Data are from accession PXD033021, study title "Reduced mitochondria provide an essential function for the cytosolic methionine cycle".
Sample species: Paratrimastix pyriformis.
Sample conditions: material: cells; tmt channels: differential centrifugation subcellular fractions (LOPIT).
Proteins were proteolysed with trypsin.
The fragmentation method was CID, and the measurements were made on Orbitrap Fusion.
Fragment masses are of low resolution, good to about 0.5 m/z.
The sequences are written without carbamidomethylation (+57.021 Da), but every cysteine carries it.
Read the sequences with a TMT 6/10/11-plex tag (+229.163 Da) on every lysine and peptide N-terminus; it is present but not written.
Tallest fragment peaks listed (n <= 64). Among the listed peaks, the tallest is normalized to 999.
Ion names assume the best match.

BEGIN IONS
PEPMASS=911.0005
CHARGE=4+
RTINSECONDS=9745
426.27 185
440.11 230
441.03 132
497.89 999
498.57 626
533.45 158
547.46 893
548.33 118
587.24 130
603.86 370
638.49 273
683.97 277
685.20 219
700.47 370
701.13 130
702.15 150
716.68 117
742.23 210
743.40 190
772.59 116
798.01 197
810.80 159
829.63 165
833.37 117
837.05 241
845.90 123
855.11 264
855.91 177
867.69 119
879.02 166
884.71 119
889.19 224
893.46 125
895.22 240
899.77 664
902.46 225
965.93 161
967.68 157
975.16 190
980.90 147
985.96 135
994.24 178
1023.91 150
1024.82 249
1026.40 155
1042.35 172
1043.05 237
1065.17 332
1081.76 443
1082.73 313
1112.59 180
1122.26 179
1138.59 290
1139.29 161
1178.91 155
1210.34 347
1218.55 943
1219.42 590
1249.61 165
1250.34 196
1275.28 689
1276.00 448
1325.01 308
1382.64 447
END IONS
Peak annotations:
  700.47 y10++
  837.05 y13++ +TGD
  1081.76 y17++
  1138.59 y18++ +L
  1218.55 y19++ +C
  742.23 b5+
  497.89 b7++ +HD
  547.46 b8++ +V
  603.86 b9++ +I
  683.97 b10++ +C
  798.01 b12++ +LD
  855.11 b13++ +N
  1112.59 b18-H2O++
Interpretation: LVNEGHDVICLDNLFTGDKLNIAELLTR
Assignment confidence: 99%
Mods: only the fixed ones | Chemical formula: C155[13C]8H268N40[15N]2O49S | Monoisotopic mass: 3639.9700 Da | Intensity explained: 33% | Bonds covered: 10 of 27 | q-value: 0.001 | Precursor neutral mass: 3639.973 Da